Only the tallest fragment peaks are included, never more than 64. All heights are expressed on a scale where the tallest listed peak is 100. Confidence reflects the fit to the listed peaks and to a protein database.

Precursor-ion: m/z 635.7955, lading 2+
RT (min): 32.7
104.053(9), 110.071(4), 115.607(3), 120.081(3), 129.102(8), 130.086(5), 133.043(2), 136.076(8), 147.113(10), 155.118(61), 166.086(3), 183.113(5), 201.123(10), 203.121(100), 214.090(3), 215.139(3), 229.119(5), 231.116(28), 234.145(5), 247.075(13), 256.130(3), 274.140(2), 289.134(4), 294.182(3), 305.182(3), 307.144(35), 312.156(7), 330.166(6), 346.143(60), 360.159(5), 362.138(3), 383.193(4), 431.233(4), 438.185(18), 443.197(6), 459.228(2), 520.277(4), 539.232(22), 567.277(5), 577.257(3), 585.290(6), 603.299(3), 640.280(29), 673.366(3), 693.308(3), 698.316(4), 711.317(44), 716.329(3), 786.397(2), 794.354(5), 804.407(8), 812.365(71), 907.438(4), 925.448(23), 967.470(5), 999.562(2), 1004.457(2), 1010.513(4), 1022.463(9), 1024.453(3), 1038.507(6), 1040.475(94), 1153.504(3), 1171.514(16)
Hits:
1. VMDLTATTMC[+57.0215]K [firm, 99%]
Monoisotopic mass: 1269.5767 Da
Precursor mass error: -0.2 ppm
Backbone bonds with an ion: 10 of 10
Protein: Uridylate kinase (pyrH, A0A2D3LJI7)
Protein positions: 194-204
Species: Prevotella intermedia
Measured neutral mass: 1269.576 Da
Ion assignments: 147.113 -> y1, 307.144 -> y2, 438.185 -> y3, 539.232 -> y4, 640.280 -> y5, 711.317 -> y6, 812.365 -> y7, 925.448 -> y8, 1040.475 -> y9, 1171.514 -> y10, 231.116 -> b2, 346.143 -> b3, 459.228 -> b4, 129.102 -> y1-H2O, 130.086 -> y1-NH3, 289.134 -> y2-H2O, 693.308 -> y6-H2O, 794.354 -> y7-H2O, 907.438 -> y8-H2O, 1022.463 -> y9-H2O, 1153.504 -> y10-H2O, 577.257 -> y10-H2O^2, 203.121 -> a2, 431.233 -> a4, 201.123 -> int DL-CO, 215.139 -> int LT, 229.119 -> int DL, 247.075 -> int MD, 256.130 -> int TAT-H2O, 274.140 -> int TAT, 312.156 -> int DLT-H2O, 330.166 -> int DLT, 360.159 -> int MDL, 104.053 -> immonium M, 133.043 -> immonium C(cam)

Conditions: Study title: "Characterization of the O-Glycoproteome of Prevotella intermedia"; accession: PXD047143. The sample was obtained from Prevotella intermedia ATCC 25611 = DSM 20706. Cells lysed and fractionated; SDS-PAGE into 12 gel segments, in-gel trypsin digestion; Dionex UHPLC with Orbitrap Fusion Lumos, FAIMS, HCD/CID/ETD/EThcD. Sample conditions: strain: ATCC 25611. The protease here was trypsin. The instrument was Orbitrap Fusion Lumos, and the fragmentation method was HCD.